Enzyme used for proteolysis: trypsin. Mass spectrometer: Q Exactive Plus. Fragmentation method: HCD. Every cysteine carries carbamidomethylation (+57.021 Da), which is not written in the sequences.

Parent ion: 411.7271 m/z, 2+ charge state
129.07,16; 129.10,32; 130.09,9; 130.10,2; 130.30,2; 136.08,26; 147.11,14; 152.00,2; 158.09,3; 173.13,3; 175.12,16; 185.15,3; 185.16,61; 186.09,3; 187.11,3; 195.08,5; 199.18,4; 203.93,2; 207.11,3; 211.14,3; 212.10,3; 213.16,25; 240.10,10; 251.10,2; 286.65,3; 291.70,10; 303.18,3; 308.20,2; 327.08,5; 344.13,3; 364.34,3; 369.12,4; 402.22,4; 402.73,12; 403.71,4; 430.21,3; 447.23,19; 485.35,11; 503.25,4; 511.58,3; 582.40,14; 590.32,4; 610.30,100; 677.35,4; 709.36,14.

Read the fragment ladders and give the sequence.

Precursor m/z 411.7271 at 2+ works out to 821.440 Da neutral mass.

Series: y; read from: C-terminus; start: water plus a proton (19.018):
y1 175.12: +156.10 = R
y2 303.18: +128.06 = Q
y4 447.23: +144.05 = maybe G + S; order not shown
y5 610.30: +163.07 = Y
y6 709.36: +99.06 = V
Difference between MH+ and the last y ion: 113.09 = L/I

Result: LVY[gap 144.05]QR, incomplete where a mass is shown. L stands for leucine or isoleucine, which have the same mass.

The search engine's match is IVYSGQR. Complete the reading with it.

SG weighs 144.053, for the gap of 144.05.
The peptide's calculated mass is 821.440 Da.

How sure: firm, 99%
Fragment ions: 136.08 [imm Y] | 158.09 [y1-NH3] | 175.12 [y1] | 185.16 [a2] | 186.09 [internal GQ] | 213.16 [b2] | 251.10 [internal YS] | 303.18 [y2] | 430.21 [y4-NH3] | 447.23 [y4] | 610.30 [y5] | 709.36 [y6]